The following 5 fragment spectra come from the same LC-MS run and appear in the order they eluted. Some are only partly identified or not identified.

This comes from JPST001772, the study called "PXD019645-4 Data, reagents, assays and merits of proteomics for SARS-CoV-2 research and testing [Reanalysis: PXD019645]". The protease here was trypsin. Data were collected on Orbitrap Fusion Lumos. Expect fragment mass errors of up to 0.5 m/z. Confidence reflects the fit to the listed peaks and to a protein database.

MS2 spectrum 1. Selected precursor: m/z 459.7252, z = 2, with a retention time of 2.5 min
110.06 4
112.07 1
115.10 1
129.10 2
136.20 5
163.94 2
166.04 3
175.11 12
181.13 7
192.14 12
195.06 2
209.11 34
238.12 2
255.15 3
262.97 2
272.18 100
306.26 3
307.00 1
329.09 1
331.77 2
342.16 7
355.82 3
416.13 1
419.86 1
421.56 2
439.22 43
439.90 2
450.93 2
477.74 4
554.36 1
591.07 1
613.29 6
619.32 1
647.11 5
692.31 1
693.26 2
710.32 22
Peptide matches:
1. AHPPEDPR, moderate
Annotated peaks: 110.06 (imm. H), 175.11 (y1), 181.13 (a2), 192.14 (b2-NH3), 209.11 (b2), 255.15 (y2-NH3), 272.18 (y2), 306.26 (b3), 355.82 (y6^2), 450.93 (precursor-H2O^2), 613.29 (y5), 710.32 (y6)

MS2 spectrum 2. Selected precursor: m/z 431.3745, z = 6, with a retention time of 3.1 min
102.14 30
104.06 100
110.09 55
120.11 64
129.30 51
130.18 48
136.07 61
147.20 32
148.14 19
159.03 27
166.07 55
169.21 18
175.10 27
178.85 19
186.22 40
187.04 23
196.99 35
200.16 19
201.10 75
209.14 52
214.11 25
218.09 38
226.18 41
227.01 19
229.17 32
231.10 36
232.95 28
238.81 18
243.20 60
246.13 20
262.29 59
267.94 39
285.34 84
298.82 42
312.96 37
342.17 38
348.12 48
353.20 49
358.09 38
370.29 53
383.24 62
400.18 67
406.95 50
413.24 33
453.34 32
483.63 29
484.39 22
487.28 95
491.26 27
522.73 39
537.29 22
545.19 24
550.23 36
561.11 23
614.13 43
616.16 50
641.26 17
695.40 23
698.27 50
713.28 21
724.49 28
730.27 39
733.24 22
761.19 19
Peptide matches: no peptide assigned

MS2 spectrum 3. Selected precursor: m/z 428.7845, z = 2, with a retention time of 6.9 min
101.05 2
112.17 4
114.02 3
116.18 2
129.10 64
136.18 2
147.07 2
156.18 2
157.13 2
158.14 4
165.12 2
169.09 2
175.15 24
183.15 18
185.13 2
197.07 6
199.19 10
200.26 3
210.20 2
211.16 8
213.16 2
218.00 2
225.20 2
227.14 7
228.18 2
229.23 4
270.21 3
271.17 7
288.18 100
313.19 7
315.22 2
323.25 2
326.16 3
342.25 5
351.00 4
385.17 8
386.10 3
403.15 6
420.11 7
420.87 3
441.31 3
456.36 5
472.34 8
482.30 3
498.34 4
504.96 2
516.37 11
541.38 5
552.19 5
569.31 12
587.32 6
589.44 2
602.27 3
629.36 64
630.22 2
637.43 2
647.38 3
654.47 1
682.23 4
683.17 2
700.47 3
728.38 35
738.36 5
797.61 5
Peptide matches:
1. ILKVDLR, very low
Annotated peaks: 158.14 (y1-NH3), 175.15 (y1), 199.19 (a2), 227.14 (b2), 270.21 (y2-H2O), 271.17 (y2-NH3), 288.18 (y2), 385.17 (y3-H2O), 403.15 (y3), 541.38 (a5), 569.31 (b5)

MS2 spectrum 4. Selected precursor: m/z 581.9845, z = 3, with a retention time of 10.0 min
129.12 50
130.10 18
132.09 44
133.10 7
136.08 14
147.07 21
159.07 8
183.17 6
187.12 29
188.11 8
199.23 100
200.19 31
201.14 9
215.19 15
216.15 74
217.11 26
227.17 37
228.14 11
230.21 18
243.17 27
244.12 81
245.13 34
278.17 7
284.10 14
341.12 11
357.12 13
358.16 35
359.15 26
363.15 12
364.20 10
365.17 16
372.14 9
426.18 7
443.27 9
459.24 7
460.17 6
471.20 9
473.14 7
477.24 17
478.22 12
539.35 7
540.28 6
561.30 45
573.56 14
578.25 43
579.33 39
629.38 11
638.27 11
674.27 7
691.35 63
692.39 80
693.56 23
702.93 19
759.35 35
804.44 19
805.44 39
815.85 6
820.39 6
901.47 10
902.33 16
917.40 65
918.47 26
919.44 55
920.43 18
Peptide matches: not identified

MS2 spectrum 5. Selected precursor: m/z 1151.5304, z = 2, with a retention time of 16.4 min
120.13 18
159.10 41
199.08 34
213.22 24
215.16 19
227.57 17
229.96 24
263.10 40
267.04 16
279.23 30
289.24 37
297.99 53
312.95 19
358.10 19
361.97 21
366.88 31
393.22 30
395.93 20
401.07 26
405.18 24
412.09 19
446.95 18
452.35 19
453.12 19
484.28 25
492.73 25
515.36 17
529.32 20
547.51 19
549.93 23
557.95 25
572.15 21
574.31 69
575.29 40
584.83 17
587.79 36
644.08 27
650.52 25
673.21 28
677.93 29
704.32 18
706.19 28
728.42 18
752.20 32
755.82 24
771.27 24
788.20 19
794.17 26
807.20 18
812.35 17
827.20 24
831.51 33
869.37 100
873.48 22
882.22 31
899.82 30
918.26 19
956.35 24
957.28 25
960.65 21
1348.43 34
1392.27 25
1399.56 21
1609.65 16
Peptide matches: unidentified